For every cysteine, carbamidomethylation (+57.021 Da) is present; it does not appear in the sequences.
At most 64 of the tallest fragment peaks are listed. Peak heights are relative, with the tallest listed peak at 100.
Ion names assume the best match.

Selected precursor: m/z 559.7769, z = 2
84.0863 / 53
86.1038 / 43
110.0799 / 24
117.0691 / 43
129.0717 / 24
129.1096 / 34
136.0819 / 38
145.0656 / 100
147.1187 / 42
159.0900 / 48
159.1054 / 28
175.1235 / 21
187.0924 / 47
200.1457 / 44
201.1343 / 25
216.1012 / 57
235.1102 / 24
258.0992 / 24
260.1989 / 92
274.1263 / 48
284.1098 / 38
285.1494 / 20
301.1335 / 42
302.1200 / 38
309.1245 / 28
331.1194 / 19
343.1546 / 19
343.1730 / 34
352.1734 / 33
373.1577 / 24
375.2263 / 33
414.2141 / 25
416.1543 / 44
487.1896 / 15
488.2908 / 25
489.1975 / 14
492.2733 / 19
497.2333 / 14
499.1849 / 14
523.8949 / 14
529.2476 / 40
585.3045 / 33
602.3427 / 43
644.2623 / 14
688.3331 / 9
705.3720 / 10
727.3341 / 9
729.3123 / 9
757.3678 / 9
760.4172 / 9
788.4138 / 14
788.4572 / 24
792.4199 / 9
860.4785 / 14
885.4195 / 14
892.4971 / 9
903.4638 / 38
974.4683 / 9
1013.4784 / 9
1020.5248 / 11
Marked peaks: 260.1989: y2 +IK | 375.2263: y3 +D | 488.2908: y4 +I | 602.3427: y5 +N | 788.4138: y6 +W | 903.4638: y7 +D | 974.4683: y8 +A | 145.0656: b2 +SG | 216.1012: b3 +A | 331.1194: b4 +D | 585.3045: y5-NH3 | 885.4195: y7-H2O | 1013.4784: y9-H2O | 499.1849: b5-H2O | 117.0691: a2 | 343.1546: internal-NID | 414.2141: internal-WNI | 416.1543: internal-DWN | 487.1896: internal-ADWN | 159.0900: Imm-W
ID: SGADWNIDIK, near certain, 99%
Theoretical neutral mass: 1117.5404 Da | Mass error: -1.0 ppm | Explained intensity: 41% | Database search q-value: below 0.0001 | Residues the ladder does not order: S1-G2, I9-K10

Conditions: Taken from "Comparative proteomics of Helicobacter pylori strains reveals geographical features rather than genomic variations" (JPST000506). Proteins were digested with trypsin.